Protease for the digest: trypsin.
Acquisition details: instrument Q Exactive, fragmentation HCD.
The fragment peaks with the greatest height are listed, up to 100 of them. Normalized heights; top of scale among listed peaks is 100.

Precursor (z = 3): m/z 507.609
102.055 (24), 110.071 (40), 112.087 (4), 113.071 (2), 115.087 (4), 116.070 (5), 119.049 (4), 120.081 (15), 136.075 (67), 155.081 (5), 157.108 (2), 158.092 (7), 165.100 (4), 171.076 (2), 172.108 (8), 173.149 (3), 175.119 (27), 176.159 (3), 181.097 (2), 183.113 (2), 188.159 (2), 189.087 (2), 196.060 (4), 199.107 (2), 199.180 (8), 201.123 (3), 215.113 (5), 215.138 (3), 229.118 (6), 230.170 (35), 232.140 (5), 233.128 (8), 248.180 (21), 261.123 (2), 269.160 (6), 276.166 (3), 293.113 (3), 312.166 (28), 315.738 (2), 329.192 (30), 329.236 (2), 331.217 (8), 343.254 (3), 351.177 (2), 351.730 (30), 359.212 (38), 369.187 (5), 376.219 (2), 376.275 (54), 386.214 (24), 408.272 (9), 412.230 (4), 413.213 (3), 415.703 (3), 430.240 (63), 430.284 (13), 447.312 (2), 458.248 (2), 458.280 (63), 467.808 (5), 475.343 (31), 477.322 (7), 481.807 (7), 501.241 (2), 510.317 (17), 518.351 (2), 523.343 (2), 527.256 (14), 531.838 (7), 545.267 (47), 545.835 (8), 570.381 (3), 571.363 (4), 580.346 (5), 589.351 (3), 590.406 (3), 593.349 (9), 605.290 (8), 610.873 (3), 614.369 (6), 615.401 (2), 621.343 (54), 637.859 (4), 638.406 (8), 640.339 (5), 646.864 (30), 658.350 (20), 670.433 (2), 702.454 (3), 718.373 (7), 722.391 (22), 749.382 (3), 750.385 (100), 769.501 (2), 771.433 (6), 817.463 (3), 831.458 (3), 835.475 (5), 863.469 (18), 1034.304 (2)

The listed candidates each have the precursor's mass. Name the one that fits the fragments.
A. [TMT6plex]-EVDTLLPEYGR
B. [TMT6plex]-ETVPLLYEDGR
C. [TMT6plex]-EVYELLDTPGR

Option C. Matched b and y ions stand at 4 for A, 3 for B and 13 for C.

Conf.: 0.99
Labelled peaks: immonium E at 102.055, immonium R-NH3 at 112.087, immonium Y at 136.075, int. PG at 155.081, y1-H2O at 157.108, y1-NH3 at 158.092, y3++ at 165.100, y1 at 175.119, int. TP-H2O at 181.097, int. TP at 199.107, int. LD-CO at 201.123, y2-NH3 at 215.113, int. LD at 229.118, cleaved tag at 230.170, y2 at 232.140, int. YE at 293.113, y3-NH3 at 312.166, y3 at 329.192, a1 at 331.217, b1 at 359.212, y4-H2O at 412.230, y4-NH3 at 413.213, y4 at 430.240, a2 at 430.284, b2 at 458.280, y5-H2O at 527.256, y5 at 545.267, a3 at 593.349, b3 at 621.343, y6-H2O at 640.339, y6 at 658.350, a4 at 722.391, b4 at 750.385, y7 at 771.433, a5 at 835.475, b5 at 863.469